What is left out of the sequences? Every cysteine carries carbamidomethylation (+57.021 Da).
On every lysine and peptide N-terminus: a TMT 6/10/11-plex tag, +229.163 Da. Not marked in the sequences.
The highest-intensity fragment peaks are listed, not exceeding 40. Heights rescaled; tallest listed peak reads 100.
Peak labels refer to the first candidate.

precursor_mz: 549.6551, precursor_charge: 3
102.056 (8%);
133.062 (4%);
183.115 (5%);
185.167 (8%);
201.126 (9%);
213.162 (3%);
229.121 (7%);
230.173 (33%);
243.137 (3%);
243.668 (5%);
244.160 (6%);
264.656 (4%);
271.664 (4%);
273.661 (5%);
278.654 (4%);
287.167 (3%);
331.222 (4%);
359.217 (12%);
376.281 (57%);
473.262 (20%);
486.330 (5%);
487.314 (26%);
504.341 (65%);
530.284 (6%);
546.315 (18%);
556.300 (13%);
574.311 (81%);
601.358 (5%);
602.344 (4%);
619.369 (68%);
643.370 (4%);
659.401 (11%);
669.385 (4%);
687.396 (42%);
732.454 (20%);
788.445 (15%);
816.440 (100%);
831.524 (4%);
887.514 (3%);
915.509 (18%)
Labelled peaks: 376.281 y1, 504.341 y2, 619.369 y3, 732.454 y4, 831.524 y5, 359.217 b1, 473.262 b2, 574.311 b3, 687.396 b4, 816.440 b5, 915.509 b6, 486.330 y2-H2O, 487.314 y2-NH3, 244.160 y2-NH3++, 601.358 y3-H2O, 602.344 y3-NH3, 556.300 b3-H2O, 669.385 b4-H2O, 331.222 a1, 546.315 a3, 659.401 a4, 788.445 a5, 887.514 a6, 185.167 internal VL-CO, 201.126 internal EV-CO, 213.162 internal VL, 229.121 internal EV, 243.137 internal LE, 102.056 immonium E, 230.173 intact tag
Plausible peptides: {"ENTLEVLDQK": "99%"}
Modified residues: only the fixed ones; Formula: C66[13C]8H125N15[15N]2O24; Monoisotopic mass: 1645.9292 Da; Matched intensity: 94%; Cleavages seen: 9 of 9; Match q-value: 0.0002; Neutral mass: 1645.943 Da; Order not fixed by the main ion series: none

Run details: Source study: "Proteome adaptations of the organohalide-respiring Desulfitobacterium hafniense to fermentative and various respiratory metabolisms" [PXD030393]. The origin of the sample is Desulfitobacterium hafniense DCB-2. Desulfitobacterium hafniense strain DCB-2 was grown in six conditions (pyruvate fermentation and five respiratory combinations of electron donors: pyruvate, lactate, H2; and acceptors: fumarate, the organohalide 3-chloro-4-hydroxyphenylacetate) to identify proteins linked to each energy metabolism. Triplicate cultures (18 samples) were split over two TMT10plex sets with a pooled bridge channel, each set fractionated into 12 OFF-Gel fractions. Conditions of this sample: strain: DCB-2; material: cells; extract: OFF-Gel peptide fraction; fraction: 01. Proteins were digested with trypsin. Mass spectrometer Orbitrap Fusion Lumos, fragmentation HCD.